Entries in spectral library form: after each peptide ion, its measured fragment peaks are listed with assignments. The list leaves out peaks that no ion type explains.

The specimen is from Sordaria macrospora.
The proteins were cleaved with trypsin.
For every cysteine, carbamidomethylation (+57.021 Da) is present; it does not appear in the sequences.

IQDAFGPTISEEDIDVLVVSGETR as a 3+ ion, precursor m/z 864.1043
- 201.122 (43) int(IS)
- 213.159 (34) int(VL)
- 217.082 (29) int(SE)
- 219.111 (22) int(AF)
- 229.117 (40) int(DI)
- 242.149 (63) b2
- 244.090 (33) int(QD)
- 276.166 (275) y2
- 315.128 (44) int(QDA)
- 328.187 (26) int(IDV)
- 334.141 (32) int(DAF)
- 357.176 (138) b3
- 428.214 (128) b4
- 461.151 (113) int(SEED)
- 462.231 (504) y4
- 549.261 (649) y5
- 575.276 (184) b5
- 632.305 (46) b6
- 648.330 (913) y6
- 747.399 (1000) y7
- 812.378 (60) b8-H2O
- 860.486 (606) y8
- 925.467 (113) b9-H2O
- 943.486 (282) b9
- 959.557 (92) y9
- 1074.585 (291) y10
- 1302.667 (55) y12
- 1403.613 (112) b13
Reliability: 0.99